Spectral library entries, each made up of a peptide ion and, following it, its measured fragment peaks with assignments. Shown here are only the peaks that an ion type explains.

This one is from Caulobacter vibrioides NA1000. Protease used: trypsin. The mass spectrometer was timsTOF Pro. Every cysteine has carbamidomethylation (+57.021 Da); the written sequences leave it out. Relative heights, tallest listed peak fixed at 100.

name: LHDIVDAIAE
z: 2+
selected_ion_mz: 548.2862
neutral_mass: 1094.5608
productMz: [347.178, 366.174, 373.695, 465.242, 479.259, 578.321, 675.346, 693.358, 736.397, 746.385, 764.392, 877.475, 948.515]
intensity: [6, 20, 5, 8, 11, 6, 5, 21, 6, 9, 100, 47, 4]
annotation: ["b6²⁺", "b3", "b7-H2O²⁺", "internal-HDIV", "b4", "b5", "b6-H2O", "b6", "a7", "b7-H2O", "b7", "b8", "b9"]
Chance of being right: 99%

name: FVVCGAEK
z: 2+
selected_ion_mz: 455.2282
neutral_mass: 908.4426
productMz: [247.141, 276.153, 289.094, 388.163, 404.210, 418.136, 547.213, 564.242, 645.308, 663.311, 762.382]
intensity: [2, 3, 6, 9, 10, 3, 5, 59, 5, 100, 15]
annotation: ["b2", "y2", "internal-CGA", "internal-VCGA", "y4", "internal-CGAE", "y5-NH3", "y5", "y6-H2O", "y6", "y7"]
Chance of being right: 99%

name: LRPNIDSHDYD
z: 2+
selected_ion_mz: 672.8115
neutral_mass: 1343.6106
productMz: [524.762, 549.192, 636.217, 663.799, 709.391, 796.424, 933.480, 1211.581]
intensity: [100, 16, 20, 14, 12, 8, 43, 68]
annotation: ["b9²⁺", "y4", "y5", "prec-H2O²⁺", "b6", "b7", "b8", "b10"]
Chance of being right: 99%

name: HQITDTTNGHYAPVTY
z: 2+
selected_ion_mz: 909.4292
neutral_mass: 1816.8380
productMz: [248.118, 266.123, 379.203, 462.241, 479.250, 532.279, 550.289, 595.290, 670.298, 713.347, 768.363, 818.894, 850.396, 1338.595, 1552.732, 1817.844]
intensity: [1, 3, 1, 1, 9, 1, 4, 2, 3, 1, 9, 3, 1, 1, 2, 100]
annotation: ["b2-H2O", "b2", "b3", "b4-H2O", "y4", "y5-H2O", "y5", "b5", "b12²⁺", "y6", "b14²⁺", "b15²⁺", "y7", "y12", "y14", "prec"]
Chance of being right: 99%

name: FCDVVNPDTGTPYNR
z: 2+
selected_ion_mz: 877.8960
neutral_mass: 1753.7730
productMz: [308.103, 423.131, 474.199, 522.200, 549.276, 593.270, 621.272, 707.311, 707.348, 735.313, 808.392, 1020.471, 1134.509, 1233.589, 1754.776]
intensity: [28, 44, 9, 65, 100, 12, 57, 9, 20, 54, 17, 68, 61, 54, 89]
annotation: ["b2", "b3", "internal-CDVV", "b4", "y4", "a5", "b5", "a6", "y6", "b6", "y7", "y9", "y10", "y11", "prec"]
Chance of being right: 99%